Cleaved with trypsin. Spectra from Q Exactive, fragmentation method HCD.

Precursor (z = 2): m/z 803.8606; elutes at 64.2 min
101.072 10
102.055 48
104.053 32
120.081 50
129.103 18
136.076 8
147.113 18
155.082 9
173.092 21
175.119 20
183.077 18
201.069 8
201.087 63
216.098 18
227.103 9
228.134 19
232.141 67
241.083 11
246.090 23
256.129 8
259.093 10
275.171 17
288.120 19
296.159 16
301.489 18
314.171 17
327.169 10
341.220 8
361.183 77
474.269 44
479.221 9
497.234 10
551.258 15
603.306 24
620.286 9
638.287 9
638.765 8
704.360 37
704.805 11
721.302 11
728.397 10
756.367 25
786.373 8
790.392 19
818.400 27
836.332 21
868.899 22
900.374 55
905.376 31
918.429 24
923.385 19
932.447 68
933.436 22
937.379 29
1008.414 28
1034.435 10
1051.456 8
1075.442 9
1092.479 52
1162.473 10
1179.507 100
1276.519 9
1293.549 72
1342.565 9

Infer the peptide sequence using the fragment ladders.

In neutral form, the 2+ precursor at m/z 803.8606 has a mass of 1605.707 Da.

y ladder, starting at 19.018 for water plus a proton, read from the C-terminus:
y1 175.119: +156.101 = R
y2 232.141: +57.022 = G
y3 361.183: +129.042 = E
y4 474.269: +113.086 = L/I
y5 603.306: +129.037 = E
y6 704.360: +101.054 = T
y7 818.400: +114.040 = N
y8 932.447: +114.047 = N
y9 1092.479: +160.032 = C(+57.02)
y10 1179.507: +87.028 = S
y11 1293.549: +114.042 = N
Gap between the last y ion and the whole peptide (MH+): 313.16 = unidentified residues

b ions: N-terminus first, starting mass one proton (1.007):
b2 201.087: +200.080 = tentatively A + E, order unknown
b3 314.171: +113.084 = L/I

From these steps alone: <200.080>LNSC(cam)NNTELEGR. Each L may be isoleucine.

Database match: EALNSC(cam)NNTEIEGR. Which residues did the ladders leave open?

The gap of 200.080 is EA, calculated 200.080.
The whole peptide comes to 1605.705 Da, against 1605.707 measured.

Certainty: 99%
What each peak is:
ion	m/z
a1	102.055
a2	173.092
y1	175.119
b2-H2O	183.077
b2	201.087
int(NT)	216.098
int(LN)	228.134
y2	232.141
b3-H2O	296.159
b3	314.171
y3	361.183
y4	474.269
b5-H2O	497.234
y5	603.306
y11-NH3++	638.765
y6	704.360
y7	818.400
y8	932.447
y9-NH3	1075.442
y9	1092.479
y10-NH3	1162.473
y10	1179.507
y11-NH3	1276.519
y11	1293.549